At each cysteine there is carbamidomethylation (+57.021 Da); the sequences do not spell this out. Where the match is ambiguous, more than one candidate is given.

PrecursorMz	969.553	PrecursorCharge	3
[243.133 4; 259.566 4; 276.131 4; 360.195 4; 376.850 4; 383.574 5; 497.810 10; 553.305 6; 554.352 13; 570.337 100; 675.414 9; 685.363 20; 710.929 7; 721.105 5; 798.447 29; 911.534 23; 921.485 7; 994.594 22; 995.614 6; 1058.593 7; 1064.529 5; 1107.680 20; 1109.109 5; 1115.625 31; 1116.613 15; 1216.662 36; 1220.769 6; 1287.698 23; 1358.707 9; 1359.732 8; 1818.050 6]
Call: GILRPGTSLVLLEAQAATGFIIDPIANR - 99%
PTMs: none | Formula: C131H220N36O38 | Share of listed intensity explained: 82% | Bonds covered: 14 of 27 | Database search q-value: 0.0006 | From protein: Epiplakin isoform X1 (eppk1, A0AC58HX54) | Location: 597-624 | Organism: Danio rerio | Neutral mass: 2905.637 Da | Order taken from the database: G1-V10, Q15-A16, P24-I25, A26-R28
Interpreted peaks:
360.195 → y3 +ANR
570.337 → y5 +PI
685.363 → y6 +D
798.447 → y7 +I
911.534 → y8 +I
1058.593 → y9 +F
1115.625 → y10 +G
1216.662 → y11 +T
1287.698 → y12 +A
994.594 → b10
497.810 → b10^2
1107.680 → b11 +L
554.352 → b11^2
1220.769 → b12 +L
675.414 → b13^2 +E
710.929 → b14^2 +A
553.305 → y5-NH3
243.133 → internal LE

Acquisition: Derived from Danio rerio. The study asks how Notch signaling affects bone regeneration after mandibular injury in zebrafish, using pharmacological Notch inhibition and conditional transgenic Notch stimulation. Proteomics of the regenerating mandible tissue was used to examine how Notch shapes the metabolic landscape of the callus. The sample: material: regenerating mandible tissue. The proteins underwent trypsin digestion. Measured on Q Exactive HF. Note that fragments of known charge are reported as if singly charged.